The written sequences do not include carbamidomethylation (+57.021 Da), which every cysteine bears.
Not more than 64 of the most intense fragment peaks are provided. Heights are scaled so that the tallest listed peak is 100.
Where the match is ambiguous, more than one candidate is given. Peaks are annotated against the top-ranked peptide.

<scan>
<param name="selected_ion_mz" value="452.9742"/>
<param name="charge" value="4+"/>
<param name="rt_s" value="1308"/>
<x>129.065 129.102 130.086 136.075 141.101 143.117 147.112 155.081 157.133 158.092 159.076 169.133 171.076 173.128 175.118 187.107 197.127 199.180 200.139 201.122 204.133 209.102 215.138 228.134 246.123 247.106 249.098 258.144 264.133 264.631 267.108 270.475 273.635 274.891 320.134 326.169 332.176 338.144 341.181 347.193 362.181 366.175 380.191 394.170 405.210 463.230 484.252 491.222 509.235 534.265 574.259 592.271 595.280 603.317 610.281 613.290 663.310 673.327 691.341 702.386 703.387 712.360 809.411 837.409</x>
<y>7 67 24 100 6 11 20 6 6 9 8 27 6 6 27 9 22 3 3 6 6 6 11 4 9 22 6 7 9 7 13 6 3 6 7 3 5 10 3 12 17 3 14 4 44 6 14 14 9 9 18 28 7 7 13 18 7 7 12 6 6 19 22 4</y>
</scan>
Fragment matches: {"147.112": "y1 +K", "347.193": "y3 +AE", "484.252": "y4 +H", "613.290": "y5 +E", "712.360": "y6 +V", "809.411": "y7 +P", "405.210": "y7²⁺", "270.475": "y7³⁺", "380.191": "b3 +ELH", "509.235": "b4 +E", "610.281": "b5 +T", "837.409": "b7 +VQ", "129.102": "y1-H2O", "130.086": "y1-NH3", "258.144": "y2-H2O", "595.280": "y5-H2O", "362.181": "b3-H2O", "491.222": "b4-H2O", "592.271": "b5-H2O", "691.341": "b6-H2O", "215.138": "a2", "169.133": "internal PV-CO", "173.128": "internal TV-CO", "197.127": "internal PV", "200.139": "internal VQ-CO", "201.122": "internal TV", "209.102": "internal HA", "228.134": "internal VQ", "249.098": "internal HE-H2O", "267.108": "internal HE", "320.134": "internal EHA-H2O", "326.169": "internal PVE", "338.144": "internal EHA", "366.175": "internal VEH", "463.230": "internal PVEH", "534.265": "internal PVEHA", "663.310": "internal PVEHAE", "136.075": "immonium Y"}
Sequences that fit: {"ELHETVQYPVEHAEK": 0.95}
Modifications: none; Formula: C80H121N21O27; Calculated mass: 1807.8741 Da; Precursor mass error: -3.5 ppm; Share of listed intensity explained: 74%; Backbone bonds with an ion: 10 of 14; Protein: Cell division cycle protein 48 (sCdc48, B7G1T3); Residues: 619-633; Order not shown by the fragments: E1-H3, V6-Q7, A13-E14

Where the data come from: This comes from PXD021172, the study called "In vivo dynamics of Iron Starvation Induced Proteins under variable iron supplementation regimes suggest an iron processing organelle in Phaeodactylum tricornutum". In terms of species, the sample is from Phaeodactylum tricornutum. Digestion enzyme: trypsin. Data were collected on Q Exactive Plus.